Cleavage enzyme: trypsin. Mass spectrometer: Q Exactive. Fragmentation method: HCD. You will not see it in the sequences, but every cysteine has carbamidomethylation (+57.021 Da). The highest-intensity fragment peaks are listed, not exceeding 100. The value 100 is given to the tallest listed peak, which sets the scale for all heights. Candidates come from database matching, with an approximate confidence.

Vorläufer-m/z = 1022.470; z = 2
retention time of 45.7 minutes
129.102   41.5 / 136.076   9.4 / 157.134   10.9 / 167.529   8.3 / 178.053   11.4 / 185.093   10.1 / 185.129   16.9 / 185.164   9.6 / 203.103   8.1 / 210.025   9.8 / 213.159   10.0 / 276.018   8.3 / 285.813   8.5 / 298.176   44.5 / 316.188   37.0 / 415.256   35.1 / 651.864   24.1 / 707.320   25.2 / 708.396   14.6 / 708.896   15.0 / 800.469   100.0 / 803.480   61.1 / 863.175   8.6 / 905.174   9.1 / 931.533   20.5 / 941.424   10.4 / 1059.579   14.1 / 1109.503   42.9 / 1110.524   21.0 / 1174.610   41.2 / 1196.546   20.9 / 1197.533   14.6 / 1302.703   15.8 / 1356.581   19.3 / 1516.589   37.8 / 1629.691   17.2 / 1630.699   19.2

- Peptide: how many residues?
  18 residues.

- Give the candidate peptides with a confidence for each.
  TTIVICCSPASFNESETK (99%)

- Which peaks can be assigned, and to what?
  b3-H2O 298.176; y10 1109.503; y1-H2O 129.102; b3 316.188; b4 415.256; y6 707.320; y11 1196.546; y12 1356.581; y14 M+1 1630.699; y14 1629.691; y8 941.424; b2-H2O 185.093; b2 203.103

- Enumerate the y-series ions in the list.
  y6, y8, y10, y11, y12 and y14.

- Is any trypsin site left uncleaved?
  No.

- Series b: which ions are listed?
  b2, b3 and b4.

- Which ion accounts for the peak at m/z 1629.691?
  The ion at m/z 1629.691 is y14, corresponding to the last 14 residues (ICCSPASFNESETK), charge 1+.